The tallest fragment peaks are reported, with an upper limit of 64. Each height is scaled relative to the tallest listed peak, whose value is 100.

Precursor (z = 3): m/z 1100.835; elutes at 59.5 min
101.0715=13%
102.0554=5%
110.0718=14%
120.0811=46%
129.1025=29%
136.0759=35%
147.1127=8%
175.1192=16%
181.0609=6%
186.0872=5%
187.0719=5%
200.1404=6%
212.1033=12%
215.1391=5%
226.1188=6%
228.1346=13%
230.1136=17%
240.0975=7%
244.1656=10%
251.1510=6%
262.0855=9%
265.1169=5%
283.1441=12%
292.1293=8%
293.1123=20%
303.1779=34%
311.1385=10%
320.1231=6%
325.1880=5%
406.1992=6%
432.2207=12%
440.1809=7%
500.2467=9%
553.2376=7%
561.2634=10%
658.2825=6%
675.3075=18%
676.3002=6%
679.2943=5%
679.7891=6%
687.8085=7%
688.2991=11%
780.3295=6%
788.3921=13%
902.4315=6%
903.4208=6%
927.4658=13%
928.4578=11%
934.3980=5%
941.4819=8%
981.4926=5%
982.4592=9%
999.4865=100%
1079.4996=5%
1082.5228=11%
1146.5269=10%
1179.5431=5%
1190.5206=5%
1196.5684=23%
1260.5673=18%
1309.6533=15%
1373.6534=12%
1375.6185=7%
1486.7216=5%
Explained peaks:
  175.1192 y(1)+ +R
  303.1779 y(2)+ +Q
  432.2207 y(3)+ +E
  561.2634 y(4)+ +E
  675.3075 y(5)+ +N
  788.3921 y(6)+ +L
  902.4315 y(7)+ +N
  999.4865 y(8)+ +P
  500.2467 y(8)++
  1146.5269 y(9)+ +M[Oxidation]
  1260.5673 y(10)+ +N
  1373.6534 y(11)+ +L
  187.0719 b(2)+ +AD
  934.3980 b(8)+
  1190.5206 b(10)+ +QQ
  688.2991 b(12)++ +NA
  658.2825 y(5)-NH3+
  982.4592 y(8)-NH3+
  1082.5228 y(9)-CH4SO+
  1196.5684 y(10)-CH4SO+
  1309.6533 y(11)-CH4SO+
  679.2943 b(12)-H2O++
  679.7891 b(12)-NH3++
  1079.4996 parent-CH4SO+++
  186.0872 int NA
  200.1404 int LN-CO
  212.1033 int PN
  228.1346 int LN
  262.0855 int NM[Oxidation]
  265.1169 int YE-CO
  283.1441 int FY-CO
  293.1123 int YE
  311.1385 int FY
  325.1880 int PNL
  406.1992 int YEI
  440.1809 int FYE
  101.0715 imm Q
  102.0554 imm E
  120.0811 imm F
  136.0759 imm Y
Call: ADNN[Deamidated]FNKEQQNAFYEILNM[Oxidation]PNLNEEQR
Assignment confidence: unlikely
Other candidates: ADNNFN[Deamidated]KEQQNAFYEILNM[Oxidation]PNLNEEQR [unlikely]; ADN[Deamidated]NFNKEQQNAFYEILNM[Oxidation]PNLNEEQR [unlikely]
Localization is not certain.
Organism: Staphylococcus aureus
Measured neutral mass: 3299.483 Da

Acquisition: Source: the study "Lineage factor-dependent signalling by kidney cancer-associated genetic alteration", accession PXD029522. The sample was taken from Homo sapiens. Sample details: material: cells; health: clear cell renal cell carcinoma; treatment: anti-PAX8 pull-down. The enzyme used for digestion was trypsin. Setup: Q Exactive, HCD.